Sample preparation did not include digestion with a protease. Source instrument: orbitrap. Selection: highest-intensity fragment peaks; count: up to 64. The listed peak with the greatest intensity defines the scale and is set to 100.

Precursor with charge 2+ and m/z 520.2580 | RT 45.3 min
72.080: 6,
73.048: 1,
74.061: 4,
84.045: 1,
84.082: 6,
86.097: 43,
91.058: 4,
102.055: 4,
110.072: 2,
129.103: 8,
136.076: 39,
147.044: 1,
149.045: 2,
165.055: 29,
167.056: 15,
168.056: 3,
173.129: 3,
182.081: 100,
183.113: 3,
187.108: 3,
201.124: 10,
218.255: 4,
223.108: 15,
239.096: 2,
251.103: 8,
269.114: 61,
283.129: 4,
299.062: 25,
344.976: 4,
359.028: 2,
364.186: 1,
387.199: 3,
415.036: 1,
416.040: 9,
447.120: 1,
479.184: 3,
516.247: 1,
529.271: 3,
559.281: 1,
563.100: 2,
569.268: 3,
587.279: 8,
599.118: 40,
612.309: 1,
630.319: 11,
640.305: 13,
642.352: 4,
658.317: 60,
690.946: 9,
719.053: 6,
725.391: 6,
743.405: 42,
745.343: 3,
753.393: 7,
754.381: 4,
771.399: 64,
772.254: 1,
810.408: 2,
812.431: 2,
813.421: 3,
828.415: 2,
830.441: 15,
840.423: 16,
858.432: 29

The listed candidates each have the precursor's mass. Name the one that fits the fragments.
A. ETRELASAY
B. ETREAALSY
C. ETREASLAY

It is B, ETREAALSY. Matched b and y ions by option: 4 for A, 8 for B and 5 for C.

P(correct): 99%
Peak assignments: 74.061 Imm-T; 84.045 Imm-E-H2O; 86.097 Imm-L/I; 102.055 a1+; 136.076 Imm-Y; 173.129 internal LS-CO; 182.081 y1+; 183.113 internal LS-H2O; 201.124 internal LS; 251.103 y2-H2O+; 269.114 y2+; 364.186 y3-H2O+; 387.199 b3+; 516.247 b4+; 559.281 a5+; 569.268 b5-H2O+; 587.279 b5+; 630.319 a6+; 640.305 b6-H2O+; 658.317 b6+; 743.405 a7+; 753.393 b7-H2O+; 754.381 b7-NH3+; 771.399 b7+; 830.441 a8+; 840.423 b8-H2O+; 858.432 b8+